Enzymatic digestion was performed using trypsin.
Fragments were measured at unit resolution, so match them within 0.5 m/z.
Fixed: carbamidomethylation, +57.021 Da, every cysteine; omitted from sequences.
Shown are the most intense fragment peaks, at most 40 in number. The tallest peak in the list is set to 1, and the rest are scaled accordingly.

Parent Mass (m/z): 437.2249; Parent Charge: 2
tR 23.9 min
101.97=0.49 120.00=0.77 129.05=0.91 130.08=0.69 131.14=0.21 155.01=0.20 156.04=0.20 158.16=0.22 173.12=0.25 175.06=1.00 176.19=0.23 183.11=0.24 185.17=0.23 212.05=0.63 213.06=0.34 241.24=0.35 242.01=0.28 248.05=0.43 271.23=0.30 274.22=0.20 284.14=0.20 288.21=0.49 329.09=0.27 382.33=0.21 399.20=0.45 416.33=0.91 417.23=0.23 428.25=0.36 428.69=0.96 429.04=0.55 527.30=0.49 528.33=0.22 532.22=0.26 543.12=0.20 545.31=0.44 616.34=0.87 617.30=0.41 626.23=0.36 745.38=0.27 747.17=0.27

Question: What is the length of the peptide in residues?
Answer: Residue count: 7.

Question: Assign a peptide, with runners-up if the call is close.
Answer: QEAEQLR
Confidence: probable

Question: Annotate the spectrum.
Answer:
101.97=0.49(unassigned) 120.00=0.77(unassigned) 129.05=0.91(unassigned) 130.08=0.69(unassigned) 131.14=0.21(unassigned) 155.01=0.20(unassigned) 156.04=0.20(unassigned) 158.16=0.22(y1-NH3) 173.12=0.25(unassigned) 175.06=1.00(y1) 176.19=0.23(unassigned) 183.11=0.24(unassigned) 185.17=0.23(unassigned) 212.05=0.63(unassigned) 213.06=0.34(unassigned) 241.24=0.35(unassigned) 242.01=0.28(unassigned) 248.05=0.43(unassigned) 271.23=0.30(y2-NH3) 274.22=0.20(unassigned) 284.14=0.20(unassigned) 288.21=0.49(y2) 329.09=0.27(b3) 382.33=0.21(unassigned) 399.20=0.45(unassigned) 416.33=0.91(y3) 417.23=0.23(y3 iso1) 428.25=0.36(prec-H2O 2+) 428.69=0.96(unassigned) 429.04=0.55(unassigned) 527.30=0.49(unassigned) 528.33=0.22(unassigned) 532.22=0.26(unassigned) 543.12=0.20(unassigned) 545.31=0.44(y4) 616.34=0.87(y5) 617.30=0.41(y5 iso1) 626.23=0.36(unassigned) 745.38=0.27(y6) 747.17=0.27(unassigned)

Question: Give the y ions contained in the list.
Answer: y1, y2, y3, y4, y5 and y6.

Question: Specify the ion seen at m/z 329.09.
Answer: m/z 329.09 corresponds to b3, i.e. the first 3 residues (QEA), charge 1+.

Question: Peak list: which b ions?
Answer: b3.

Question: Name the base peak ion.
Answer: The peak at m/z 175.06 belongs to y1, i.e. the last residue (R), charge 1+.